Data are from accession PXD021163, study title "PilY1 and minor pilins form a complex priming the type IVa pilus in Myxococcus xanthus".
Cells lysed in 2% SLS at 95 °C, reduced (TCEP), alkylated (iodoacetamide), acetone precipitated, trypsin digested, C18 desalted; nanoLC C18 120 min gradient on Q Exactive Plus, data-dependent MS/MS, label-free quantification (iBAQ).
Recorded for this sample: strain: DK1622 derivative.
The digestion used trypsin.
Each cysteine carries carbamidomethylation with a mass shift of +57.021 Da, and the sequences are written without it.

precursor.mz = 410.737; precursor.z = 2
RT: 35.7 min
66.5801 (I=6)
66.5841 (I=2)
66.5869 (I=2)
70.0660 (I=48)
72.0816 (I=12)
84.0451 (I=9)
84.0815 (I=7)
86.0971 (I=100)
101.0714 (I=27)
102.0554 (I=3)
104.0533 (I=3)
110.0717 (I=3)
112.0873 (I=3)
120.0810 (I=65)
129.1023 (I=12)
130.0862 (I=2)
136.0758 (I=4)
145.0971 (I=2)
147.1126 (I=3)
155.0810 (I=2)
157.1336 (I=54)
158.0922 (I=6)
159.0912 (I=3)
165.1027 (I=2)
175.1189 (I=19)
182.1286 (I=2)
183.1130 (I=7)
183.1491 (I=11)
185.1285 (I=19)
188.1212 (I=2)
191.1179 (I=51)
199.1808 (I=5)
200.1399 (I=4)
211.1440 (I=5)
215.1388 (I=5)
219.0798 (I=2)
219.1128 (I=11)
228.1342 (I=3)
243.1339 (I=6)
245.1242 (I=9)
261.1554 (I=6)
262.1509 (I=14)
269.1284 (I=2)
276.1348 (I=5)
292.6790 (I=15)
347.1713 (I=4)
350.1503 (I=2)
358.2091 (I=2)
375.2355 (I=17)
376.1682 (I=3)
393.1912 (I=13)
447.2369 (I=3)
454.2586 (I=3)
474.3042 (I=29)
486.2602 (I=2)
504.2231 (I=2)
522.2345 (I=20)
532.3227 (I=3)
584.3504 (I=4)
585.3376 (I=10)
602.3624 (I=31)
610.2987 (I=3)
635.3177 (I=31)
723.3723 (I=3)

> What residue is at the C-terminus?
That is arginine (R).

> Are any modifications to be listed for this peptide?
No reportable modification.

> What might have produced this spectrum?
AFQVLSR
Estimated confidence: 0.99

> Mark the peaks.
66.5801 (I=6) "none"
66.5841 (I=2) "none"
66.5869 (I=2) "none"
70.0660 (I=48) "none"
72.0816 (I=12) "imm. V"
84.0451 (I=9) "imm. Q-NH3"
84.0815 (I=7) "none"
86.0971 (I=100) "imm. L/I"
101.0714 (I=27) "imm. Q"
102.0554 (I=3) "none"
104.0533 (I=3) "none"
110.0717 (I=3) "none"
112.0873 (I=3) "imm. R-NH3"
120.0810 (I=65) "imm. F"
129.1023 (I=12) "none"
130.0862 (I=2) "none"
136.0758 (I=4) "none"
145.0971 (I=2) "none"
147.1126 (I=3) "none"
155.0810 (I=2) "none"
157.1336 (I=54) "none"
158.0922 (I=6) "y1-NH3"
159.0912 (I=3) "none"
165.1027 (I=2) "none"
175.1189 (I=19) "y1"
182.1286 (I=2) "none"
183.1130 (I=7) "none"
183.1491 (I=11) "none"
185.1285 (I=19) "none"
188.1212 (I=2) "none"
191.1179 (I=51) "a2"
199.1808 (I=5) "none"
200.1399 (I=4) "internal-QV-CO"
211.1440 (I=5) "none"
215.1388 (I=5) "none"
219.0798 (I=2) "none"
219.1128 (I=11) "b2"
228.1342 (I=3) "internal-QV"
243.1339 (I=6) "none"
245.1242 (I=9) "y2-NH3"
261.1554 (I=6) "none"
262.1509 (I=14) "y2"
269.1284 (I=2) "none"
276.1348 (I=5) "internal-FQ"
292.6790 (I=15) "y5-H2O^2+"
347.1713 (I=4) "b3"
350.1503 (I=2) "none"
358.2091 (I=2) "y3-NH3"
375.2355 (I=17) "y3"
376.1682 (I=3) "none"
393.1912 (I=13) "none"
447.2369 (I=3) "none"
454.2586 (I=3) "none"
474.3042 (I=29) "y4"
486.2602 (I=2) "none"
504.2231 (I=2) "none"
522.2345 (I=20) "none"
532.3227 (I=3) "none"
584.3504 (I=4) "y5-H2O"
585.3376 (I=10) "y5-NH3"
602.3624 (I=31) "y5"
610.2987 (I=3) "none"
635.3177 (I=31) "none"
723.3723 (I=3) "none"

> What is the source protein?
Formiminoglutamate deiminase (hutF, Q1DDK2), residues 452 to 458.

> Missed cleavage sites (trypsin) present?
Zero missed sites.